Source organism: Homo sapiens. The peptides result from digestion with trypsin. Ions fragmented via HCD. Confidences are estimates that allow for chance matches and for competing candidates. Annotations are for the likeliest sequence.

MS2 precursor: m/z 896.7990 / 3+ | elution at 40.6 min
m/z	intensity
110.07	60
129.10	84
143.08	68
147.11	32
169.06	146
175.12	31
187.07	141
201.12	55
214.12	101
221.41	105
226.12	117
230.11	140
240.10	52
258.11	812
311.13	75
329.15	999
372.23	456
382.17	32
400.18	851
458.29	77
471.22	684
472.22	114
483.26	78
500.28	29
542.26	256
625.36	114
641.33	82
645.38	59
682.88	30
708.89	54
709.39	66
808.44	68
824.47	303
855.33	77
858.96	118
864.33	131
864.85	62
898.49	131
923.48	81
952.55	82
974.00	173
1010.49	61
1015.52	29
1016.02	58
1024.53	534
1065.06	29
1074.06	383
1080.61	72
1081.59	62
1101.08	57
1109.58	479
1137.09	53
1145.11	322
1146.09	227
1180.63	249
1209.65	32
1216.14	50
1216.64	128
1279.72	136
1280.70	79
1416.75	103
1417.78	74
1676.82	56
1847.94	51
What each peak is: y1 147.11, y3 372.23, y4 500.28, y7 824.47, y8 952.55, y10 1080.61, y12 1279.72, y13²⁺ 708.89, y15²⁺ 808.44, y16²⁺ 858.96, y17²⁺ 923.48, y18²⁺ 974.00, y19²⁺ 1024.53, y20²⁺ 1074.06, y21²⁺ 1109.58, y22²⁺ 1145.11, y23²⁺ 1180.63, y24²⁺ 1216.14, b2 187.07, b3 258.11, b4 329.15, b5 400.18, b6 471.22, b7 542.26, b8 641.33, y1-H2O 129.10, y4-NH3 483.26, y19-H2O²⁺ 1015.52, y19-NH3²⁺ 1016.02, y20-H2O²⁺ 1065.06, y21-NH3²⁺ 1101.08, b2-H2O 169.06, b3-H2O 240.10, b4-H2O 311.13, b5-H2O 382.17, a3 230.11, internal AA 143.08, internal VT 201.12, internal AAA 214.12, internal PQ 226.12, Imm-H 110.07, y13²⁺+i 709.39, y24²⁺+i 1216.64
Ranked matches: {"[+42.0106]-SGAAAAAVTTETAQHAQGAKPQVQPQK": "99%"}
Mods: acetylation on the N-terminus
Elemental formula: C113H186N36O40
Calculated mass: 2687.3627 Da
Precursor mass error: +4.6 ppm
Intensity explained: 84%
Taxon: Homo sapiens
Neutral mass: 2687.375 Da